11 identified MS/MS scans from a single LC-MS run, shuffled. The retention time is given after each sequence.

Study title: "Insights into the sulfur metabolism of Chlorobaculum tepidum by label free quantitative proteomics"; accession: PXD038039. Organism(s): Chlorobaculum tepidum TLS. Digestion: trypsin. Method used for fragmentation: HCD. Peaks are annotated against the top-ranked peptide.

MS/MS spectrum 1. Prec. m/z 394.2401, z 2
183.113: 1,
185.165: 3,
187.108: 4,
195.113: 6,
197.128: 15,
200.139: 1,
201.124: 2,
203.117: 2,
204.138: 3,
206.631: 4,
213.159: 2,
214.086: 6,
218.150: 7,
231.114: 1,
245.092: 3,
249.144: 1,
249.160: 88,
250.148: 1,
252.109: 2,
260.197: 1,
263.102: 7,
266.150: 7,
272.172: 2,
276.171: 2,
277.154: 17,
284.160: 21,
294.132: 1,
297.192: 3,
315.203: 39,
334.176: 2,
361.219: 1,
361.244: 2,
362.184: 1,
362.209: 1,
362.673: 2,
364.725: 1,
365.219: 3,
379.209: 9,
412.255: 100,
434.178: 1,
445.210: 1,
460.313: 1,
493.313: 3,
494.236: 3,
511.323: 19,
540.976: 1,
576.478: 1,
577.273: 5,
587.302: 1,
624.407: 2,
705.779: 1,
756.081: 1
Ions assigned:
185.165	internal IV-CO
195.113	internal PP
197.128	internal VP
200.139	y2-H2O
201.124	y2-NH3
206.631	y4²⁺
213.159	internal IV
218.150	y2
249.160	a2
266.150	internal PPA
277.154	b2
297.192	y3-H2O
315.203	y3
365.219	internal VPPA
412.255	y4
511.323	y5
624.407	y6
Candidates, best first:
1. YIVPPAK [very high, 99%]
Retention time: 62.6 min

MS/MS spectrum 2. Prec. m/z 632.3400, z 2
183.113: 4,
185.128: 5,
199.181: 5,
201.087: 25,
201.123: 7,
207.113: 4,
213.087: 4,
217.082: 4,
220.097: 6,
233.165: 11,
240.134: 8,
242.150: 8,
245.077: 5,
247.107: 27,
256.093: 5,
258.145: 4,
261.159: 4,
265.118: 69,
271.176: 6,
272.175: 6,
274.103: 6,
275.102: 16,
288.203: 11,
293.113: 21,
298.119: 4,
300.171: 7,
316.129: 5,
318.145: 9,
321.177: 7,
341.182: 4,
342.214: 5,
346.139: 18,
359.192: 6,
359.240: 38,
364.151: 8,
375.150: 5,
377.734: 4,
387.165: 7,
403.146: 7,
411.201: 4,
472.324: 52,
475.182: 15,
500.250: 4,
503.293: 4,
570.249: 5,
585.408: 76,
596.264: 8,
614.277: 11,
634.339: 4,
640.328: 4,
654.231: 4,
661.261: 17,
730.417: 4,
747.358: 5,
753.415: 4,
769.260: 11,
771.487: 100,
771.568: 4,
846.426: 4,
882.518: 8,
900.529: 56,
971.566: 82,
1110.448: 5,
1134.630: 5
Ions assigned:
185.128	internal IA
201.087	internal AE
265.118	a2
271.176	y2-NH3
272.175	internal WL-CO
275.102	b2-H2O
288.203	y2
293.113	b2
298.119	internal EW-H2O
300.171	internal WL
316.129	internal EW
342.214	y3-NH3
346.139	b3-H2O
359.240	y3
364.151	b3
377.734	y6-NH3²⁺
387.165	internal AEW
472.324	y4
475.182	b4-H2O
500.250	internal AEWL
585.408	y5
661.261	b5-H2O
771.487	y6
882.518	y7-H2O
900.529	y7
971.566	y8
1134.630	y9
Candidates, best first:
1. EYAEWLIALR [very high, 99%]
Retention time: 155.4 min

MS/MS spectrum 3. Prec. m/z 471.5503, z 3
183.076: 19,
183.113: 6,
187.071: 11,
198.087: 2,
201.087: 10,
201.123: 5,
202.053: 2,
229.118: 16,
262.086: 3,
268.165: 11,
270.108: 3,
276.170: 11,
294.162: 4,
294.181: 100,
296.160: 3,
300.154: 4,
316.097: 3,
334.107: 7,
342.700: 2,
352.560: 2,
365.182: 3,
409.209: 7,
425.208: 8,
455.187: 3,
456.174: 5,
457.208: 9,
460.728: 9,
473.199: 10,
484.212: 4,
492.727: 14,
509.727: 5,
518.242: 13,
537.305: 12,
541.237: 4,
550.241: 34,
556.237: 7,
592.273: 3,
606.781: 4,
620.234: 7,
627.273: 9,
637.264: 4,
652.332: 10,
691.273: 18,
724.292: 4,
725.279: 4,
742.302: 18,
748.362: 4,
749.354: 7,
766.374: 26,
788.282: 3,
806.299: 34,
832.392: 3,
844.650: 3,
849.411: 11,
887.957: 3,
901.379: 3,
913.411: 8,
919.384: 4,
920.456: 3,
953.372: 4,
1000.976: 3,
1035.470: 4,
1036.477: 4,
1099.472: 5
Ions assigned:
183.076	b2-H2O
187.071	internal DA
201.087	b2
201.123	internal ID-CO
229.118	internal ID
262.086	internal M(+15.99)N
276.170	y2-H2O
294.181	y2
296.160	b3-H2O
300.154	internal AID
334.107	internal DAM(+15.99)
409.209	y3
425.208	y7-CH4SO²⁺
457.208	y7²⁺
460.728	y8-CH4SO²⁺
473.199	internal NDKD
484.212	y8-NH3²⁺
492.727	y8²⁺
518.242	y9-CH4SO²⁺
537.305	y4
541.237	y9-H2O²⁺
550.241	y9²⁺
606.781	y10²⁺
652.332	y5
748.362	y6-H2O
749.354	y6-NH3
766.374	y6
849.411	y7-CH4SO
913.411	y7
1035.470	y9-CH4SO
1036.477	y9-CH4SO+i
1099.472	y9
Candidates, best first:
1. EAIDAM(+15.99)NDKDFK [very high, 99%]
Retention time: 49.8 min

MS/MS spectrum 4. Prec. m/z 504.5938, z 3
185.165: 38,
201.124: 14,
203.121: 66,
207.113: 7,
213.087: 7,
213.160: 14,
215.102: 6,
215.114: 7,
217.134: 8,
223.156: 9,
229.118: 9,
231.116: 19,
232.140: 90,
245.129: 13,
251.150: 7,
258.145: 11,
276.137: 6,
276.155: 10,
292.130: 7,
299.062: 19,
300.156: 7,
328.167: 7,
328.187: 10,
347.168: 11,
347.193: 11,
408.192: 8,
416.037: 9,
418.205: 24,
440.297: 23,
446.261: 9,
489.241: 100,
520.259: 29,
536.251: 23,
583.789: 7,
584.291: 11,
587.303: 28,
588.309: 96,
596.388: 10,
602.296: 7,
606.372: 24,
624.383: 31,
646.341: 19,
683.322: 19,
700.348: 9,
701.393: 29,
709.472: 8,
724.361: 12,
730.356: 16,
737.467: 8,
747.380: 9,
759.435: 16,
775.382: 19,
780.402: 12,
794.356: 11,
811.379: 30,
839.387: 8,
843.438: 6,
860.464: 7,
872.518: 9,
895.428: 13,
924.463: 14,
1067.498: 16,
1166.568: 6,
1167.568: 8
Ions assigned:
185.165	internal IV-CO
213.160	internal IV
215.114	y2-NH3
217.134	internal PF-CO
232.140	y2
245.129	internal PF
276.137	b2
292.130	internal YQ
347.168	y3
408.192	internal PFY
418.205	y4
489.241	y5
520.259	b4
536.251	internal PFYQ
588.309	y6
683.322	b5
701.393	y7
747.380	b6-CH4SO
794.356	b6-NH3
811.379	b6
860.464	b7-CH4SO
924.463	b7
Candidates, best first:
1. KM(+15.99)PFYQIVAADGR [very high, 99%]
Retention time: 103.8 min

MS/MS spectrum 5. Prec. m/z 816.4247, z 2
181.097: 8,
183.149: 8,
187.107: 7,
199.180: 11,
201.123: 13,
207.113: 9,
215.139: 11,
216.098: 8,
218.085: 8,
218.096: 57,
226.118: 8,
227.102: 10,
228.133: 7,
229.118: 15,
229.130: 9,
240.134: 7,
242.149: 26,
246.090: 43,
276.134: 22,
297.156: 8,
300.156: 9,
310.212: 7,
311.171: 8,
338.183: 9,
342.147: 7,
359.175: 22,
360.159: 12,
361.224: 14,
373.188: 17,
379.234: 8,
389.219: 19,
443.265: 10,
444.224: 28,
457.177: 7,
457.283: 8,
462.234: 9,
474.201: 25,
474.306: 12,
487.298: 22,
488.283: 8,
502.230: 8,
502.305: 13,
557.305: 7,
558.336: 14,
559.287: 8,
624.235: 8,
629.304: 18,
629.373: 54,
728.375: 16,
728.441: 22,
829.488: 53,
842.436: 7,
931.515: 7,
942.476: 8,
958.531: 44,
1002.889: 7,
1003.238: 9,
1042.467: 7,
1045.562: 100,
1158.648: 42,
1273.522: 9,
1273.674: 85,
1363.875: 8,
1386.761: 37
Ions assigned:
201.123	internal LS
218.096	a2
229.118	internal LD
229.130	y2-NH3
242.149	internal VAA
246.090	b2
342.147	b3-NH3
359.175	b3
360.159	internal MLD
457.177	b4-NH3
474.201	b4
487.298	y5
558.336	y6
629.373	y7
728.441	y8
829.488	y9
958.531	y10
1045.562	y11
1158.648	y12
1273.674	y13
1386.761	y14
Candidates, best first:
1. NMLDLSETVAAGALAR [very high, 99%]
Retention time: 150.8 min

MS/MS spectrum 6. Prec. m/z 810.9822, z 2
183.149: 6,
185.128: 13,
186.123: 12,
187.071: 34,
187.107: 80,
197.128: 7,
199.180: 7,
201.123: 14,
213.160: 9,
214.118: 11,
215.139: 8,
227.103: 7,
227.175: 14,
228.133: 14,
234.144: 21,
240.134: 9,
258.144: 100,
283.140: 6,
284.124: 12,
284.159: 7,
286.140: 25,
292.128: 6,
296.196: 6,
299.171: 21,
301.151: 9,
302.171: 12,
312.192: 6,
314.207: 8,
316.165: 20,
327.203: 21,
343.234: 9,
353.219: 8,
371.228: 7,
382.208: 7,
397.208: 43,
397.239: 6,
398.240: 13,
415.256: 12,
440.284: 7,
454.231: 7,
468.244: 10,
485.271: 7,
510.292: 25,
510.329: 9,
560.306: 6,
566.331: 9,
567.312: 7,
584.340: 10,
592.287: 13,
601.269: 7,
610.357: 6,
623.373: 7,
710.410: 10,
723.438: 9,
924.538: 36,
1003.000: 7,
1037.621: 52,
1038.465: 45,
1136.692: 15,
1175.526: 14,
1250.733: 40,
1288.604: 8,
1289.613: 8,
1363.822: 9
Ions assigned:
185.128	internal AI
186.123	internal NV-CO
187.107	b2
197.128	internal LT-H2O
199.180	internal LL-CO
201.123	internal SL
213.160	internal VL
214.118	internal NV
215.139	internal LT
227.175	internal LL
228.133	internal IN
234.144	y2
240.134	b3-H2O
258.144	b3
284.159	internal LTS-H2O
296.196	internal SLL-H2O
299.171	internal AIN
302.171	internal LTS
314.207	internal SLL
327.203	internal INV
343.234	a4
353.219	b4-H2O
371.228	b4
397.208	y3
398.240	internal VAIN
415.256	internal LLTS
440.284	internal INVL
468.244	b5-NH3
485.271	b5
510.292	y4
566.331	b6-H2O
567.312	b6-NH3
584.340	b6
623.373	y5
710.410	y6
924.538	y8
1037.621	y9
1136.692	y10
1250.733	y11
1363.822	y12
Candidates, best first:
1. SVAINVLLTSLLYSK [very high, 99%]
Probable second peptide in the scan: GEVLPAFIDTVLHPFSDATMNR/3 at m/z 810.74, with b2 187.071, b3 286.140, y5 592.287, y9 1038.465, y10 1175.526, y11 1288.604
Retention time: 186.2 min

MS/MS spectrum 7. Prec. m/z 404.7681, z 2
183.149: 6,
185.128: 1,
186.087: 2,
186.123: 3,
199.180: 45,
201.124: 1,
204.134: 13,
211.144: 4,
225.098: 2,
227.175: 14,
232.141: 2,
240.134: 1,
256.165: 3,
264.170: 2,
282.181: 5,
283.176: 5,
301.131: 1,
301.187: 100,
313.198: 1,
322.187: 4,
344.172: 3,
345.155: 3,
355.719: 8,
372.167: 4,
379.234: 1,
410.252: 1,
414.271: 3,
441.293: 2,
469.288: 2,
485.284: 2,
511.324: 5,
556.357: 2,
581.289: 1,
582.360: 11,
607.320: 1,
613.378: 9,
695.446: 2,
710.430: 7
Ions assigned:
183.149	internal PI-CO
185.128	internal IA
186.123	y2-H2O
199.180	a2
204.134	y2
211.144	internal PI
227.175	b2
256.165	y5²⁺
282.181	internal IAP
283.176	y3-H2O
301.187	y3
379.234	internal APIP
414.271	y4
511.324	y5
582.360	y6
695.446	y7
Candidates, best first:
1. IIAPIPGK [very high, 99%]
Retention time: 82.6 min

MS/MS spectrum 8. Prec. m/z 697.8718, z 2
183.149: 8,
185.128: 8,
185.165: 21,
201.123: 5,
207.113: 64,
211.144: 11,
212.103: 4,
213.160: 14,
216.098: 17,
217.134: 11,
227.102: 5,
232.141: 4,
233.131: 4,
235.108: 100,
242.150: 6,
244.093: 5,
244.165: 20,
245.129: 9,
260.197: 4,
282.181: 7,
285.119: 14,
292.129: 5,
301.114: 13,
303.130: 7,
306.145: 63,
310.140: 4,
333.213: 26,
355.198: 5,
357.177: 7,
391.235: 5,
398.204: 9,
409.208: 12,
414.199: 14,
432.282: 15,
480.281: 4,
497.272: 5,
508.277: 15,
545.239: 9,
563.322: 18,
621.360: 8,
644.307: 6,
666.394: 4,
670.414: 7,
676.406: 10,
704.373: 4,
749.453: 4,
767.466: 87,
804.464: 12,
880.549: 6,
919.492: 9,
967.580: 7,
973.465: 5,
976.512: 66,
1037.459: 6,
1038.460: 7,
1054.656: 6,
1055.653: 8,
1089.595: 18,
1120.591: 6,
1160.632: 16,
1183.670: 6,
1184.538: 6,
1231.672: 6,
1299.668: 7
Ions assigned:
185.128	internal AL
207.113	a2
216.098	internal DQ-CO
235.108	b2
242.150	internal QI
244.093	internal DQ
301.114	internal GDQ
306.145	b3
333.213	y3
357.177	internal DQI
414.199	internal LGDQ
432.282	y4
563.322	y5
676.406	y6
804.464	y7
919.492	y8
976.512	y9
1089.595	y10
1160.632	y11
1231.672	y12
Candidates, best first:
1. YAALGDQIMVSVK [very high, 99%]
Probable second peptide in the scan: VLSQSIPPDVVLK/2 at m/z 697.92, with b2 213.160, y2 260.197, y6 670.414, y7 767.466, y8 880.549, y9 967.580
Retention time: 117.8 min

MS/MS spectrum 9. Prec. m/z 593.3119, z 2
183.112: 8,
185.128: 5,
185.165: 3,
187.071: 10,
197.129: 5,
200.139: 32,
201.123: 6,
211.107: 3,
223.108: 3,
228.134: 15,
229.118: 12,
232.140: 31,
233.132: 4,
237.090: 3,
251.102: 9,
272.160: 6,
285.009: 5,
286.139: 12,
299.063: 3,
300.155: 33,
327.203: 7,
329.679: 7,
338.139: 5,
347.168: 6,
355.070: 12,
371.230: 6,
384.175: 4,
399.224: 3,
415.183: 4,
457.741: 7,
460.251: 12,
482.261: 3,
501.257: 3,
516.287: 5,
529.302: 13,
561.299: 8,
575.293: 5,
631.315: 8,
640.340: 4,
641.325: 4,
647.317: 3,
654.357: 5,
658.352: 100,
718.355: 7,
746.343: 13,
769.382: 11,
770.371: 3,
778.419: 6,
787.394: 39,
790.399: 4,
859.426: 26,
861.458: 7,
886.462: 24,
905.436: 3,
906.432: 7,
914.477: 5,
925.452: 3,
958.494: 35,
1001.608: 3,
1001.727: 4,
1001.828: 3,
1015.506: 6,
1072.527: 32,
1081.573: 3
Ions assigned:
187.071	internal GE
201.123	internal EV-CO
211.107	internal EV-H2O
229.118	internal EV
232.140	y2
272.160	a3
286.139	internal GEV
300.155	b3
329.679	y6²⁺
347.168	y3
371.230	a4
399.224	b4
415.183	internal GEVE
460.251	y4
561.299	y5
640.340	y6-H2O
641.325	y6-NH3
658.352	y6
769.382	y7-H2O
770.371	y7-NH3
787.394	y7
886.462	y8
1015.506	y9
1072.527	y10
Candidates, best first:
1. IGEVEPTIDGR [very high, 99%]
Probable second peptide in the scan: NIVIDDNQVR/2 at m/z 593.31, with b2 228.134, b3 327.203, y4 516.287, y5 631.315, y6 746.343, y7 859.426, y8 958.494
Retention time: 74.5 min

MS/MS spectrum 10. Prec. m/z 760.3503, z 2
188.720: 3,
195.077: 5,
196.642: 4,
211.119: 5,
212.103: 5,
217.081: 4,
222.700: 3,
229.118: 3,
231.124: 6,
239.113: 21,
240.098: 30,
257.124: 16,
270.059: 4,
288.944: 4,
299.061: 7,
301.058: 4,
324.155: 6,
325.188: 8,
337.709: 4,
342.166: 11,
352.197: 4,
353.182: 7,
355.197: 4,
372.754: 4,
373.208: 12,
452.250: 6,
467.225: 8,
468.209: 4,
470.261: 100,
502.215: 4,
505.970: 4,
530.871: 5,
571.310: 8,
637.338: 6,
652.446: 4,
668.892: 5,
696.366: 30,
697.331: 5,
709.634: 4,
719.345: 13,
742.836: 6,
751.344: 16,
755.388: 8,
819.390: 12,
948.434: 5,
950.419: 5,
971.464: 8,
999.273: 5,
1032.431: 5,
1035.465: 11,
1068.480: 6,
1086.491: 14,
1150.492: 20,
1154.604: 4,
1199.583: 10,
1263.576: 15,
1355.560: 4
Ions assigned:
217.081	internal SE
229.118	internal ID
239.113	b2-H2O
240.098	b2-NH3
257.124	b2
324.155	internal PPE
352.197	b3-H2O
353.182	b3-NH3
355.197	y3-H2O
373.208	y3
452.250	y4-H2O
467.225	b4-H2O
468.209	b4-NH3
470.261	y4
571.310	y5
751.344	p-H2O²⁺
755.388	y7-CH4SO
819.390	y7
948.434	y8
971.464	y9-CH4SO
1032.431	b9-H2O
1035.465	y9
1086.491	y10-CH4SO
1150.492	y10
1199.583	y11-CH4SO
1263.576	y11
Candidates, best first:
1. QQIDSETM(+15.99)TPPEK [very high, 99%]
Retention time: 48.3 min

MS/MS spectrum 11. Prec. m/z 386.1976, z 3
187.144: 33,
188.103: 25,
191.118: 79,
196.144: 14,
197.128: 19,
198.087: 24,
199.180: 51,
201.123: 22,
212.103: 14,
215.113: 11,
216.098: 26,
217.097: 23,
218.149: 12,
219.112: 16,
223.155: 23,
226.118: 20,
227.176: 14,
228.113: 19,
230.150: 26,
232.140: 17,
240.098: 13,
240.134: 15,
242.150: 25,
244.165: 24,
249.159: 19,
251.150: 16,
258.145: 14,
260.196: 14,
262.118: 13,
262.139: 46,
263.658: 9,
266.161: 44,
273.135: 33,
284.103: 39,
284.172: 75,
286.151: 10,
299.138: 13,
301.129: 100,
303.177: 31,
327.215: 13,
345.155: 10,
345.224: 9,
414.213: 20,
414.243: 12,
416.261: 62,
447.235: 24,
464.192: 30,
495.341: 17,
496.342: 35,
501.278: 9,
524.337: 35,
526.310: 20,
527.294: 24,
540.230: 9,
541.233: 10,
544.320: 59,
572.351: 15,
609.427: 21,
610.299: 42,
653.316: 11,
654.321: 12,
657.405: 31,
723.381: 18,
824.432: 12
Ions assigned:
191.118	a2
219.112	b2
266.161	y2-H2O
284.172	y2
447.235	y3
610.299	y4
723.381	y5
824.432	y6
Candidates, best first:
1. AFNTLYYHK [very high, 99%]
Probable second peptide in the scan: ILQLAGR/2 at m/z 385.75, with b2 227.176, y2 232.140, y3 303.177, y4 416.261, y5 544.320, y6 657.405
Retention time: 74.4 min